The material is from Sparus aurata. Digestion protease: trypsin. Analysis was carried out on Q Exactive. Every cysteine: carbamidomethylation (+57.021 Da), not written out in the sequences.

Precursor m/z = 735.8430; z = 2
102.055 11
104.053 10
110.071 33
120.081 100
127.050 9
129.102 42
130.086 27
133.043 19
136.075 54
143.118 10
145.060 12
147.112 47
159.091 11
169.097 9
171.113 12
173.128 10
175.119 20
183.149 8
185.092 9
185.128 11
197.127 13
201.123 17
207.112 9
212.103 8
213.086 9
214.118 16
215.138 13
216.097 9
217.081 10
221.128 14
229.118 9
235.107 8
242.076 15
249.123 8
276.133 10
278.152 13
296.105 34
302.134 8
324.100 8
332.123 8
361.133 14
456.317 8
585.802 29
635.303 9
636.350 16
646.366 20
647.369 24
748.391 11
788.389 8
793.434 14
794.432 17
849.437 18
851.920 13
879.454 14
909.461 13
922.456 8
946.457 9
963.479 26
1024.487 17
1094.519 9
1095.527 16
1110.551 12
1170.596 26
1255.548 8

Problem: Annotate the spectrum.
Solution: 147.112: y1+, 278.152: y2+, 635.303: y5+, 748.391: y6+, 849.437: y7+, 963.479: y8+, 1110.551: y9+, 145.060: b2+, 361.133: b4+, 129.102: y1-H2O+, 130.086: y1-NH3+, 946.457: y8-NH3+, 127.050: b2-H2O+, 242.076: b3-H2O+, 102.055: Imm-E, 104.053: Imm-M, 120.081: Imm-F

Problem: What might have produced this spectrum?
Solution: GSDTFNTLDEIMK (0.99)

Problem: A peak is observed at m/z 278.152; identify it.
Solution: m/z 278.152 = y2+; the last 2 residues (MK), charge 1+.